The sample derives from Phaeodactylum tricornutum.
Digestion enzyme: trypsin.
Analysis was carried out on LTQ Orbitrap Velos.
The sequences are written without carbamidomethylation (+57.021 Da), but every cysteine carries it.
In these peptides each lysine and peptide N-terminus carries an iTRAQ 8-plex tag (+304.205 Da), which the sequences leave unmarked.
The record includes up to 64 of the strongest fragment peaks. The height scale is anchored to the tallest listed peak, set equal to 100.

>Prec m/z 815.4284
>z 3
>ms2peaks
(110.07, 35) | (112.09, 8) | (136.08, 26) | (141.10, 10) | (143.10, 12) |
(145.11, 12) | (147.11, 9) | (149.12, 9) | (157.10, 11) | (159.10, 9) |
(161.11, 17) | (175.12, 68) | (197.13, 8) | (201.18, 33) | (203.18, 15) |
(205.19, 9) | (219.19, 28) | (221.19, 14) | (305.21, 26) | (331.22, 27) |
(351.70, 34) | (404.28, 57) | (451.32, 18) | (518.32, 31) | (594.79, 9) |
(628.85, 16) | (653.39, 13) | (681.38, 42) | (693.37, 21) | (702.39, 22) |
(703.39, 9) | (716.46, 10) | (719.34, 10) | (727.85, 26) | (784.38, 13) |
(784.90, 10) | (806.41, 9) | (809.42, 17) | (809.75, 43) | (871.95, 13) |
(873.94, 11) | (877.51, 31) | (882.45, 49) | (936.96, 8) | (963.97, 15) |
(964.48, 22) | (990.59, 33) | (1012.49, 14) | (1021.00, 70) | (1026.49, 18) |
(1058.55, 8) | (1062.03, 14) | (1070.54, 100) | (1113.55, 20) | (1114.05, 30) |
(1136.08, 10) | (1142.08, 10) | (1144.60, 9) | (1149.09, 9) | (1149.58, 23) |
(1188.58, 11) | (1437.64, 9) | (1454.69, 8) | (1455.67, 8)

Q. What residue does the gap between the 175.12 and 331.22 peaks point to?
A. The distance between the peaks is 156.10, which fits the residue mass of arginine (R), 156.10.

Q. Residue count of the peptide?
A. A total of 17 residues.

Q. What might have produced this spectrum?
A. VNYPVIHEEIEDEIERR
Est. probability: 0.99

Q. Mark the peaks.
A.
* 175.12 = y1
* 331.22 = y2
* 702.39 = y5
* 351.70 = y5 2+
* 1188.58 = y9
* 594.79 = y9 2+
* 1454.69 = y11
* 727.85 = y11 2+
* 784.38 = y12 2+
* 882.45 = y14 2+
* 963.97 = y15 2+
* 1021.00 = y16 2+
* 404.28 = b1
* 518.32 = b2
* 681.38 = b3
* 877.51 = b5
* 990.59 = b6
* 628.85 = b8 2+
* 693.37 = b9 2+
* 871.95 = b12 2+
* 1437.64 = y11-NH3
* 719.34 = y11-NH3 2+
* 873.94 = y14-NH3 2+
* 1012.49 = y16-NH3 2+
* 653.39 = a3
* 809.42 = p-H2O 3+
* 809.75 = p-NH3 3+
* 197.13 = int(PV)
* 110.07 = imm. H
* 112.09 = imm. R-NH3
* 136.08 = imm. Y
* 305.21 = cleaved tag
* 964.48 = y15 2+ M+1

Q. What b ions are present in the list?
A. b1, b2, b3, b5, b6, b8, b9 and b12.

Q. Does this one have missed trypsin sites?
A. The chain stayed uncut after R16, which makes 1.